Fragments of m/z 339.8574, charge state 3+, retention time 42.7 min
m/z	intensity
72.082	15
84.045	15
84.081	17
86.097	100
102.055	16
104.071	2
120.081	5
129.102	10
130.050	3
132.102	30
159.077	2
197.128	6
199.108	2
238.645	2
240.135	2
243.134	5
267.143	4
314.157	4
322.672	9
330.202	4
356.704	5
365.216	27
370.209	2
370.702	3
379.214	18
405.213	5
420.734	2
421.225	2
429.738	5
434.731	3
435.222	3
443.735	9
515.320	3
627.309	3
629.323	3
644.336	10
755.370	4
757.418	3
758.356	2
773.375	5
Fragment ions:
- 84.045: Imm-E-H2O
- 84.081: Imm-K-NH3
- 86.097: Imm-L/I
- 102.055: Imm-E
- 132.102: y1
- 240.135: b2-H2O
- 243.134: y2-H2O
- 314.157: b5-NH3++
- 322.672: b5++
- 370.209: b6-H2O++
- 370.702: b6-NH3++
- 379.214: b6++
- 434.731: b7-H2O++
- 435.222: b7-NH3++
- 443.735: b7++
- 627.309: b5-NH3
- 644.336: b5
- 757.418: b6
Proposed peptide: KERTEIEL
Match confidence: 0.90
Intensity explained: 68% | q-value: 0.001 | Protein match: Formin-binding protein 1 (FNBP1, Q96RU3) | Position in protein: 33-40 | Species: Homo sapiens | Residues the ladder does not order: K1-E5

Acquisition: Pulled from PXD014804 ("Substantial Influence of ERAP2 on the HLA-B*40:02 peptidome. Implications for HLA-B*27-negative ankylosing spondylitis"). Sample from Homo sapiens. Sample conditions: strain: HMy2.C1R transfected with HLA-B*40:02; material: B lymphoblastoid cells; extract: HLA class I-bound peptides (W6/32 immunoaffinity, acid elution). These are peptides measured without any protease digest. Precursors were fragmented using HCD; instrument: Q Exactive.